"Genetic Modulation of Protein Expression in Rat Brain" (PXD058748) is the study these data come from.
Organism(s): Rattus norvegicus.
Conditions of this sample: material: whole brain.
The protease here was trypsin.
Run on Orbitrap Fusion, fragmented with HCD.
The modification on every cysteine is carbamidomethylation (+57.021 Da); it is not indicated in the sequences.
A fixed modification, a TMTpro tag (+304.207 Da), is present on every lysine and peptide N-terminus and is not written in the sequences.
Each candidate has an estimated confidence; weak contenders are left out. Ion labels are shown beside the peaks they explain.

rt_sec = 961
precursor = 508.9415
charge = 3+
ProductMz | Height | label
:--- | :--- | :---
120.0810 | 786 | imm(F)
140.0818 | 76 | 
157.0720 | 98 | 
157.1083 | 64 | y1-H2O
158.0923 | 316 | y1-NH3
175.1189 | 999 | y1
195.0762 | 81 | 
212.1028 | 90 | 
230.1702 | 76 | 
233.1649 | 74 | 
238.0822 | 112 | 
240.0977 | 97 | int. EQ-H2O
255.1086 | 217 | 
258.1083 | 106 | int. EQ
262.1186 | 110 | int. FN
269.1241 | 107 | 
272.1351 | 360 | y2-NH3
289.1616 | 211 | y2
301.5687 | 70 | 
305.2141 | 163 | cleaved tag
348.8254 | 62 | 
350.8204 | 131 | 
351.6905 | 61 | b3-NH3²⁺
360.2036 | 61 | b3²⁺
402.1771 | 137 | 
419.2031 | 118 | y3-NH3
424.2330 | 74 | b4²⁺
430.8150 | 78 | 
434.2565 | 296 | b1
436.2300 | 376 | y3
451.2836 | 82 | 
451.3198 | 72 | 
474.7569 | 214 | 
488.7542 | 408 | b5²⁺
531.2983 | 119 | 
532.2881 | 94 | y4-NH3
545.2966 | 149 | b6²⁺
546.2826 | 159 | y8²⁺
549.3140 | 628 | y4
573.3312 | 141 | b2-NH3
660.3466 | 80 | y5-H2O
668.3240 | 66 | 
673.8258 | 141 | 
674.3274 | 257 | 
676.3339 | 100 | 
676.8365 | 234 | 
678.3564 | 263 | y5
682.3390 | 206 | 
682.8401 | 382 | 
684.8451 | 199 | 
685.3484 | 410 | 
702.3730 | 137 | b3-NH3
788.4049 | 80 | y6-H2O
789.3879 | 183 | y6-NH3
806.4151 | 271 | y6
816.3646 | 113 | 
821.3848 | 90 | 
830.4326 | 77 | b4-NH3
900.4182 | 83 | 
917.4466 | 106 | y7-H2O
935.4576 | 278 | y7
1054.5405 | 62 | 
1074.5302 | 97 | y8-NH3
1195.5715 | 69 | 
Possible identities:
  EREQELFNR (0.99)
Mods: only the fixed ones
Molecular formula: C59[13C]7H106N18[15N]2O21
Calculated monoisotopic mass: 1523.8017 Da
Precursor mass error: +0.6 ppm
Share of listed intensity explained: 63%
Bonds covered: 8 of 8
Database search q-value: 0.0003
Protein: RNA polymerase-associated protein RTF1 homolog (Rtf1, A0A8I6AGX2)
Residues: 208-216